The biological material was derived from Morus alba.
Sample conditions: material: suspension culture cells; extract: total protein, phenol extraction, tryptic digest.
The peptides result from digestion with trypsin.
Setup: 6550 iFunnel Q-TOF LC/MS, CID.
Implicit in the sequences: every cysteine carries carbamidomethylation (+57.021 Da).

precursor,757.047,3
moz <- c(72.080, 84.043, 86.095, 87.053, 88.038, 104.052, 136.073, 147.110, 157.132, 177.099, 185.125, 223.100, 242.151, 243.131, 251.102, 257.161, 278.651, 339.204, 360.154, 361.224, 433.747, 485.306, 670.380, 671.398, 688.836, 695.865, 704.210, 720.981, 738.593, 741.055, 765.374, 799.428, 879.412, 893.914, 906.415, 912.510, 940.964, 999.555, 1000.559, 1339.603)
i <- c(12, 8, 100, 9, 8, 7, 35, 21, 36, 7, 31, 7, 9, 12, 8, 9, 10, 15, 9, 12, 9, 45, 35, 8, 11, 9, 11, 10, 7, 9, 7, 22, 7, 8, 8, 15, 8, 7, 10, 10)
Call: AIGFIDMMIDYSLENAPLQK - confident, 99%
Modifications: none
Molecular formula: C102H161N23O31S2
Theoretical neutral mass: 2268.1170 Da
Explained intensity: 72%
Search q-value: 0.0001
Source protein: Enoyl-[acyl-carrier-protein] reductase [NADH], chloroplastic (L484_018412, W9QYC5)
Position in protein: 315-334
Measured neutral mass: 2268.119 Da
Residues whose order the peaks leave open: A1-I2, I5-M8, I9-Y11, N15-A16, P17-Q19
Ions assigned: 86.095 (immonium L/I) | 88.038 (immonium D) | 104.052 (immonium M) | 136.073 (immonium Y) | 147.110 (y1) | 157.132 (a2) | 185.125 (b2) | 242.151 (b3) | 243.131 (internal-LE) | 251.102 (internal-YS) | 257.161 (y2-H2O) | 339.204 (internal-PLQ) | 485.306 (y4) | 670.380 (y6) | 695.865 (y12^2) | 799.428 (y7) | 879.412 (b8) | 912.510 (y8) | 940.964 (y16^2) | 999.555 (y9) | 1339.603 (b12-H2O)